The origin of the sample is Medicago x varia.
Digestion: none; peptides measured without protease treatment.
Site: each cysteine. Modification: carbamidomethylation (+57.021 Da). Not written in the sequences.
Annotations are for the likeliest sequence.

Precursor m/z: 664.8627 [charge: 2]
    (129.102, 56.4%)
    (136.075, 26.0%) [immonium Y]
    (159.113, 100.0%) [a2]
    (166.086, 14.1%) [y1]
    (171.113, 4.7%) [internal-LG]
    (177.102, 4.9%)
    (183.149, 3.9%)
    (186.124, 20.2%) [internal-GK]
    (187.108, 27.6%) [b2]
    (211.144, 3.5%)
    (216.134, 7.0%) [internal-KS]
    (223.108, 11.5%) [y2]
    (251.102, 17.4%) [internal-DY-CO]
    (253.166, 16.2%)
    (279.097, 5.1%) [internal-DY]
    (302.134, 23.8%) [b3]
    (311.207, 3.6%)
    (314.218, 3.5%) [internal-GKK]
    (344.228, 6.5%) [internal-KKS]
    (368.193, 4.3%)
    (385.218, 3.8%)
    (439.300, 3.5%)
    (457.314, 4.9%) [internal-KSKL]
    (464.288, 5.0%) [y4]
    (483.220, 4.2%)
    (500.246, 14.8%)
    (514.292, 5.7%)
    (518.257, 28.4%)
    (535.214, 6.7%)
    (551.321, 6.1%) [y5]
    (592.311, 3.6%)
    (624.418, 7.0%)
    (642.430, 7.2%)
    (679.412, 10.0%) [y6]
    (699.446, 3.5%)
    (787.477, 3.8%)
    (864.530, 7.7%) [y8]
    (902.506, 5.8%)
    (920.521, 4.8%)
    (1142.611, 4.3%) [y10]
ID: SVDYGKKSKLGF
Assignment confidence: 0.99
Precursor error: -2.1 ppm; Matched intensity: 61%; Bond coverage: 8 of 11; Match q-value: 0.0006